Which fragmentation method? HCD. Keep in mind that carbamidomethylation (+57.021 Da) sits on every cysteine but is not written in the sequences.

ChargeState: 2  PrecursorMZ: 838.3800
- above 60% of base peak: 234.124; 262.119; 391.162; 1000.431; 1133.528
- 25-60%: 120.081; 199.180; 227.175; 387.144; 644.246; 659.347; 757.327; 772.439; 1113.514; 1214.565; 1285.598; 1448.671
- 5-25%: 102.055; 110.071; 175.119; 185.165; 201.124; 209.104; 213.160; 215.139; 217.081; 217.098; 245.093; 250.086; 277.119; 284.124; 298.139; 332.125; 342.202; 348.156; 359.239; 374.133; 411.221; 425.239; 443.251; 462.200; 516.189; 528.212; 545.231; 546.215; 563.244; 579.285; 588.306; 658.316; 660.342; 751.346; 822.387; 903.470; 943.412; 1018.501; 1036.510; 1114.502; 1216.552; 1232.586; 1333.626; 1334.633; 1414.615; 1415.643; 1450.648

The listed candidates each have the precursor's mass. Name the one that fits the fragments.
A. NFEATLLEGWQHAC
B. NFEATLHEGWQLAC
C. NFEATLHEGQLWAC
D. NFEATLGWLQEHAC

D, NFEATLGWLQEHAC.

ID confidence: 99%
Annotated peaks:
y2: 250.086
y3: 387.144
y4: 516.189
y5: 644.246
y6: 757.327
y7: 943.412
y8: 1000.431
y9: 1113.514
y10: 1214.565
y11: 1285.598
b2: 262.119
b3: 391.162
b4: 462.200
b5: 563.244
b2-NH3: 245.093
b3-NH3: 374.133
b5-H2O: 545.231
b5-NH3: 546.215
b6-H2O: 658.316
a2: 234.124
internal-HA: 209.104
internal-TL: 215.139
internal-FE: 277.119
internal-FEA: 348.156
Imm-E: 102.055
Imm-H: 110.071
Imm-F: 120.081